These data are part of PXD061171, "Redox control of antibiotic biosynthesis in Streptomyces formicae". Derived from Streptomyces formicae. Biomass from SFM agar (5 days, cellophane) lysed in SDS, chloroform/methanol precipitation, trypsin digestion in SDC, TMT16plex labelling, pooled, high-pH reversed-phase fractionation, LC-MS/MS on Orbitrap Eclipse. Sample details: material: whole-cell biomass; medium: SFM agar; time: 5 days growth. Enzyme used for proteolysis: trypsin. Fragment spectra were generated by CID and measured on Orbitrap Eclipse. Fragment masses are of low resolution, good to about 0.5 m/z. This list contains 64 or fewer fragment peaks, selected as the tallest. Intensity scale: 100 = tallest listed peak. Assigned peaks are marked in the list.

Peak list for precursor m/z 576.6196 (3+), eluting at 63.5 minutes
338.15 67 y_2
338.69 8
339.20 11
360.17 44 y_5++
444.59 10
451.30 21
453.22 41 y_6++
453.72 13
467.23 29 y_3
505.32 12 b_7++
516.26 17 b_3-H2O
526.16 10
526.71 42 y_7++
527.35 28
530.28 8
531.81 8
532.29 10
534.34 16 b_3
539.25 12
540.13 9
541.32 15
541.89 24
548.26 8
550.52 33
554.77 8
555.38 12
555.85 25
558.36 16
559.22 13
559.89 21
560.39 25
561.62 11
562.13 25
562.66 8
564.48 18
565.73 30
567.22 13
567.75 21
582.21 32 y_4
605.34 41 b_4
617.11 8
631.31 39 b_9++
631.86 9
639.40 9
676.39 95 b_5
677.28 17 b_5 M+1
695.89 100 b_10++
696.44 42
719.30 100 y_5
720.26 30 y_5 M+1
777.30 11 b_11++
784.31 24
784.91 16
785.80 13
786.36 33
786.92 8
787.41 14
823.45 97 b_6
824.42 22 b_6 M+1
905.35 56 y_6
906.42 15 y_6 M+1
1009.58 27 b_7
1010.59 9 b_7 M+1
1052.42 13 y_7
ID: [+304.2071]-AASAAFWHDEYR [confident, 99%]
Mods: a TMTpro tag on the N-terminus; Calculated mass: 1726.8388 Da; Error: -1.1 ppm